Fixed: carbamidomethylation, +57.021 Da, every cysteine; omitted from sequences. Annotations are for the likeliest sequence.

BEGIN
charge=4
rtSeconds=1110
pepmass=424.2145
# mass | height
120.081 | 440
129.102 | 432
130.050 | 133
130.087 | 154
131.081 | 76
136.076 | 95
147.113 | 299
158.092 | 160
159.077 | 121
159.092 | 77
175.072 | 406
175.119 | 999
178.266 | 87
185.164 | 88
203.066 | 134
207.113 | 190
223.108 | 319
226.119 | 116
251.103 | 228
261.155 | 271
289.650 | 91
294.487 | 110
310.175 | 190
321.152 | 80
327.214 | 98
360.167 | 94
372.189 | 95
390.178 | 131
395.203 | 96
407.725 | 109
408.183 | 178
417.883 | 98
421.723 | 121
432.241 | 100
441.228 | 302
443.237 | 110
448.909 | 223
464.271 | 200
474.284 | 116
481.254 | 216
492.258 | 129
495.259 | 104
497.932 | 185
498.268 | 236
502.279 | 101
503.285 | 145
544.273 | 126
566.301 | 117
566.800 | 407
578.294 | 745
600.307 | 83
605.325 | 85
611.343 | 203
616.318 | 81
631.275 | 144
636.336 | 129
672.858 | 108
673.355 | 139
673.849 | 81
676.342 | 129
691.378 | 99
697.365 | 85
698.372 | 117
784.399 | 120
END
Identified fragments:
mz,ion
147.113,y1 +K
261.155,y2 +N
131.081,y2^2
503.285,y4 +LE
697.365,y6 +GH
784.399,y7 +S
441.228,y8^2 +P
294.487,y8^3
672.858,y12^2
448.909,y12^3
497.932,y13^3 +F
203.066,b2 +DS
676.342,b6
129.102,y1-H2O
130.087,y1-NH3
372.189,y3-H2O
175.072,a2
327.214,internal-GIR
395.203,internal-SGHL
464.271,internal-GIRH
474.284,internal-FGIR
492.258,internal-PSGHL
120.081,imm(F)
498.268,y13^3 M+1
673.355,y12^2 M+1
Suggested sequence: DSFGIRHPSGHLENK - 99%
Calculated mass: 1692.8332 Da; Intensity explained: 41%; Bonds covered: 9 of 14; Organism: Mus musculus; Neutral mass: 1692.829 Da

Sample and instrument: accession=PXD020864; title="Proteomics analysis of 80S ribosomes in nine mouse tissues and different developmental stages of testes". Taxonomy: Mus musculus. Sample details: material: kidney; time: adult; extract: 80S ribosome (monosome) proteins. The peptides come from proteins digested with trypsin. Run on Orbitrap Fusion Lumos, fragmented with HCD.